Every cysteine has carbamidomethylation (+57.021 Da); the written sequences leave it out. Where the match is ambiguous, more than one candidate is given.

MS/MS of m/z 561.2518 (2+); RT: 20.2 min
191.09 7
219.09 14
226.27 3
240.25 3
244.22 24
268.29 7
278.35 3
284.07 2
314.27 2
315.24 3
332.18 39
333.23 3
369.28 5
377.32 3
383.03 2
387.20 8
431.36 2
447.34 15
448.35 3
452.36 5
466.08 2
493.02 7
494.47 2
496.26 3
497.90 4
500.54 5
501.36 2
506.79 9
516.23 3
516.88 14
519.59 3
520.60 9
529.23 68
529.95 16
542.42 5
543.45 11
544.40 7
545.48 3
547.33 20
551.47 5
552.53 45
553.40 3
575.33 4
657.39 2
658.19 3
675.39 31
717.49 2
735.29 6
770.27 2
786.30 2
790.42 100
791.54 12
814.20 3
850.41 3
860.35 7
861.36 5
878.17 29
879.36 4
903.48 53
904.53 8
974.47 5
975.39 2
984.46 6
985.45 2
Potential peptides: {"M[+15.9949]ALDQCE[+14.0157]PK": 0.90}
Monoisotopic mass: 1120.4893 Da | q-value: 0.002
Ions assigned: 191.09 a2; 219.09 b2; 226.27 y2-18; 244.22 y2; 314.27 b3-18; 332.18 b3; 369.28 y3-18; 387.20 y3; 447.34 b4; 448.35 b4 isotope; 452.36 y7^2+; 547.33 y4; 552.53 precursor-18^2+; 575.33 b5; 657.39 y5-18; 675.39 y5; 735.29 b6; 790.42 y6; 791.54 y6 isotope; 850.41 a7; 860.35 b7-18; 903.48 y7; 904.53 y7 isotope; 974.47 y8

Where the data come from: The sample was prepared from Verticillium longisporum. Sample details: strain: Vl43; material: culture supernatant (exoproteome); medium: simulated xylem medium; time: 4 days in test medium after 4 days pre-culture. The digestion used trypsin. Instrument: LTQ Orbitrap Velos, CID. Fragment m/z values are accurate only to about 0.5.